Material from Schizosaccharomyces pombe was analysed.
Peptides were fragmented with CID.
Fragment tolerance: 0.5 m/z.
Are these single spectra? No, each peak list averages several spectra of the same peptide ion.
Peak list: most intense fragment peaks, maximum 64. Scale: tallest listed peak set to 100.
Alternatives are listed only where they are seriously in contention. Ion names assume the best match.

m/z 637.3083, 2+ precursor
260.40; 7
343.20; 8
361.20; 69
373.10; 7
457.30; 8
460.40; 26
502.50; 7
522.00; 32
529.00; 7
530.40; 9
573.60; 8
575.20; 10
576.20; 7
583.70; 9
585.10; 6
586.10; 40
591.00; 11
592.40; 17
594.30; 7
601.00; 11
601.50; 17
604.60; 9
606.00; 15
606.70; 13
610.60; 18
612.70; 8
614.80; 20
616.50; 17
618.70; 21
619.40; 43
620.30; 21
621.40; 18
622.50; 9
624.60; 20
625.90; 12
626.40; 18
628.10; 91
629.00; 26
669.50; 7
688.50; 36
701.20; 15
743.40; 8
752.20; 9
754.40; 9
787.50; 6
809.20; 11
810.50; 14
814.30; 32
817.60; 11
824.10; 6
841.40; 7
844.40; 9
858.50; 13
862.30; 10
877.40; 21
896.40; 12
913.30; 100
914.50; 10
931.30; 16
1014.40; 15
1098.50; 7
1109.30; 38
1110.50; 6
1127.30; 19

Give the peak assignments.
y2 +LK 260.40
y3 +T 361.20
y4 +V 460.40
y5 +L 573.60
y6 +D 688.50
y7 +E 817.60
y8 +N 931.30
y9 2+ +Q 530.40
b5 586.10
b6 +D 701.20
b7 +L 814.30
b8 +V 913.30
b9 +T 1014.40
b10 +L 1127.30
b8-NH3 896.40
precursor-H2O 2+ 628.10

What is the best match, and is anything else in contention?
C(pyrocam)AQNEDLVTLK
Estimated confidence: 99%

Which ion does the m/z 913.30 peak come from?
m/z 913.30 represents b8, namely the first 8 residues (CAQNEDLV), charge 1+.

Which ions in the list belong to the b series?
b5, b6, b7, b8, b9 and b10.

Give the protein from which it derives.
Proliferating cell nuclear antigen (pcn1, Q03392), residues 81 to 91.